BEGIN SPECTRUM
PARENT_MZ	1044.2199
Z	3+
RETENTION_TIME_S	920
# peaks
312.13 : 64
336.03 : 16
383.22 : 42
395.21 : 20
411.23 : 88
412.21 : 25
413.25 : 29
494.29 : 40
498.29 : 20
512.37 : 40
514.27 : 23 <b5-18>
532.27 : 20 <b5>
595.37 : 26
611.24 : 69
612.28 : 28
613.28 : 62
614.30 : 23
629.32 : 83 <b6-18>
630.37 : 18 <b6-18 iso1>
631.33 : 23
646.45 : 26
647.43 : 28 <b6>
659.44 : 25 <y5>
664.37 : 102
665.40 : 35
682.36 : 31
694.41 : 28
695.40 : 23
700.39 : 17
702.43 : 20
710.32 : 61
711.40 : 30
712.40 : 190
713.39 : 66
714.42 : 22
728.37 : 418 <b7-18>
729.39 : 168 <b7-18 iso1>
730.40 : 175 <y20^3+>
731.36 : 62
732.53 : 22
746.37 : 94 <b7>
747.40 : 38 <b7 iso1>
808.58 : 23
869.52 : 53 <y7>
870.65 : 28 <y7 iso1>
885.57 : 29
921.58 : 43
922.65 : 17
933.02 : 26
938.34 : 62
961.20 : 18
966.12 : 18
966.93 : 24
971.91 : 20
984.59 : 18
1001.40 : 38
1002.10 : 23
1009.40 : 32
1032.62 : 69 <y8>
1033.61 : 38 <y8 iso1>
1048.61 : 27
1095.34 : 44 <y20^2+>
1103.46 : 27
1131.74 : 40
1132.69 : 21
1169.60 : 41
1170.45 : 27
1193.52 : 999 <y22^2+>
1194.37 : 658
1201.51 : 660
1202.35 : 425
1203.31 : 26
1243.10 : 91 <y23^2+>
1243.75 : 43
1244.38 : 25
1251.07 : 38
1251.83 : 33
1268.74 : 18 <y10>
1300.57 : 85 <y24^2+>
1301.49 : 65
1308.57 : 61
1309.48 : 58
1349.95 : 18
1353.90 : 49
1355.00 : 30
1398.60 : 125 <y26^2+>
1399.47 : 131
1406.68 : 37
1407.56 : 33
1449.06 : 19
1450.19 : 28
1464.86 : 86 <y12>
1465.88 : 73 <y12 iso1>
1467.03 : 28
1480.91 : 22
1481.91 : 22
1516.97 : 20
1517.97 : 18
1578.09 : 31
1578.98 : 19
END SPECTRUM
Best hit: SM[Oxidation]TPVDVPVTSPAAAILPVHVYPLPQQMR
Match confidence: 0.98
Formula: C141H228N36O40S2
Calculated monoisotopic mass: 3129.6355 Da
Intensity explained: 38%
Bond coverage: 10 of 28
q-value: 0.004
Source protein: Caprin family member 2 (Caprin2, A0ABK0M449)
Neutral mass: 3129.638 Da
Stretches of unproven order: S1-T3, P4-V5, P8-V9, T10-L17, P18-V19, H20-V21, P23-L24, P25-R29

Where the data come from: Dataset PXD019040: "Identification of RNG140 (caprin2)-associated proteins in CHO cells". Organism of origin: Rattus norvegicus. The study looks for proteins that associate with the RNA-binding protein RNG140 (caprin2), which is involved in translational regulation. CHO cells stably expressing GFP or RNG140-GFP were immunoprecipitated with anti-GFP, and the co-precipitated proteins were identified by mass spectrometry. Experimental condition: strain: CHO; material: cells; genotype: stable expression of RNG140-GFP; treatment: anti-GFP immunoprecipitation; extract: immunoprecipitate, in-gel trypsin digest. Proteins were subjected to digestion with trypsin. What were the spectra measured on? LTQ Orbitrap Elite. Fragment masses are of low resolution, good to about 0.5 m/z.